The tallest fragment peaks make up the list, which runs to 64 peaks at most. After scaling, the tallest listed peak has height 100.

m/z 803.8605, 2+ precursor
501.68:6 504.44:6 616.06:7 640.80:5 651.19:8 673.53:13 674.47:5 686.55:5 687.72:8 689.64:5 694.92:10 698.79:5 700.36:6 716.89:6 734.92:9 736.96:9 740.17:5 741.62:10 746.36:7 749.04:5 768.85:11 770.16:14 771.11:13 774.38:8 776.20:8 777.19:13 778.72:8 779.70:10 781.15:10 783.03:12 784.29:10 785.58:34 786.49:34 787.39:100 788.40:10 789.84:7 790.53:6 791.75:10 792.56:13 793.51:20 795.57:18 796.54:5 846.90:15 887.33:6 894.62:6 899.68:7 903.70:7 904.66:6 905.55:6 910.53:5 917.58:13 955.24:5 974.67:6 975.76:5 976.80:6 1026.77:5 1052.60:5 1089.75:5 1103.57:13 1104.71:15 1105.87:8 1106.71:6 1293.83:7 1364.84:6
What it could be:
1) SSESIEATEN[+0.9840]GADAPK (35%)
Precursor neutral mass: 1605.706 Da
Peak identities:
- 673.53: y7+
- 674.47: y7+ isotope
- 716.89: y14++
- 784.29: y8-H2O+
- 787.39: b8-H2O+
- 788.40: b8-H2O+ isotope
- 1103.57: y11+

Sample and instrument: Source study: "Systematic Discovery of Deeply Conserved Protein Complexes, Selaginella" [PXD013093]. The sample originates from Selaginella moellendorffii. Recorded for this sample: run type: fraction series; material: green tissue; extract: native protein extract, size exclusion chromatography; fraction: SEC fraction 03. Digestion: trypsin. The instrument was Orbitrap Fusion Lumos. Fragment tolerance: 0.5 m/z.